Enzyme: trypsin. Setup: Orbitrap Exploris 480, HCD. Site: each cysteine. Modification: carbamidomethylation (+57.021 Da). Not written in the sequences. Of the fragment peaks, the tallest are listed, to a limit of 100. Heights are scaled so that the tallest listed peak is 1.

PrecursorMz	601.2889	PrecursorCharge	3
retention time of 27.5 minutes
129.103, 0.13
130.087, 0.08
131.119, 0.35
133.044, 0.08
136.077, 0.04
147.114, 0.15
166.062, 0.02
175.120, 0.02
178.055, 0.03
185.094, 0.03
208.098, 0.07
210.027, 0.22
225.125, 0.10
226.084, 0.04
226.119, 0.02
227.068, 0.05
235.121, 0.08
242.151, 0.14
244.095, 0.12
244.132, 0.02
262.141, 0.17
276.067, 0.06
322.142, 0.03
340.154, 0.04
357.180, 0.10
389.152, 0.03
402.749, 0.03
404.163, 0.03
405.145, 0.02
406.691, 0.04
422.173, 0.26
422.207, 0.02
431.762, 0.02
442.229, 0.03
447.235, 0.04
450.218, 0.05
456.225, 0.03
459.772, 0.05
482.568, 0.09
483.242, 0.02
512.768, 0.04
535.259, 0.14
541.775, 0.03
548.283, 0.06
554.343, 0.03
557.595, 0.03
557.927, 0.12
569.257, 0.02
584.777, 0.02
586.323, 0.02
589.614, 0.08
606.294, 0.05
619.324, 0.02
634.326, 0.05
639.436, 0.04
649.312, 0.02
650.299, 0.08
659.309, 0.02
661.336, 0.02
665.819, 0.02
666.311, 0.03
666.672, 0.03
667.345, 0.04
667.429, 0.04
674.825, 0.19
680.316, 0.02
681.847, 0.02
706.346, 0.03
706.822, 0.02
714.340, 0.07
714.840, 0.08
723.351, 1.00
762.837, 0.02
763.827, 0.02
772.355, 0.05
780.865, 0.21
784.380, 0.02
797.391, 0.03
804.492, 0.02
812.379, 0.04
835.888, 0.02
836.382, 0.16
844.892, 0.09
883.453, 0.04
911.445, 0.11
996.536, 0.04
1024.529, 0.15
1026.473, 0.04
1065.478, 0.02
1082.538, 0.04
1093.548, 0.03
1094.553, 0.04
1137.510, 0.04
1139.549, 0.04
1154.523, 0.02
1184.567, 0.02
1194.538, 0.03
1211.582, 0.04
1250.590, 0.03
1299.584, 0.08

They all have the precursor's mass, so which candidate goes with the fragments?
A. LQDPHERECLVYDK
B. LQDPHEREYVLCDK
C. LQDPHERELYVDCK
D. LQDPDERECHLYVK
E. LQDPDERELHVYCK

Answer: B (LQDPHEREYVLCDK). Count of matched b and y ions: 13 for A, 17 for B, 13 for C, 8 for D and 9 for E.

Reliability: 99%
Assignments: y11++ at 723.35, y3 at 422.17, y12++ at 780.87, y10++ at 674.83, y2 at 262.14, y13-NH3++ at 836.38, y1 at 147.11, b2 at 242.15, y4 at 535.26, y1-H2O at 129.10, internal-QD at 244.10, b3 at 357.18, b2-NH3 at 225.13, y11+++ at 482.57, y13++ at 844.89, internal-PH at 235.12, Imm-C(cam) at 133.04, y11-NH3++ at 714.84, y1-NH3 at 130.09, y11-H2O++ at 714.34, internal-CD at 276.07, internal-REYV at 548.28, y5 at 634.33, y9++ at 606.29, y12-NH3++ at 772.36, internal-PHEREY at 812.38, b3-NH3 at 340.15, y9 at 1211.58, y8 at 1082.54, Imm-Y at 136.08, y6 at 797.39, internal-LCD at 389.15, b10-NH3 at 1250.59, y10-NH3++ at 666.31, y3-H2O at 404.16, y8++ at 541.78, b9++ at 584.78, y2-H2O at 244.13, y13-H2O++ at 835.89, b11-H2O++ at 681.85, y10-H2O++ at 665.82, y3-NH3 at 405.15, internal-PHERE at 649.31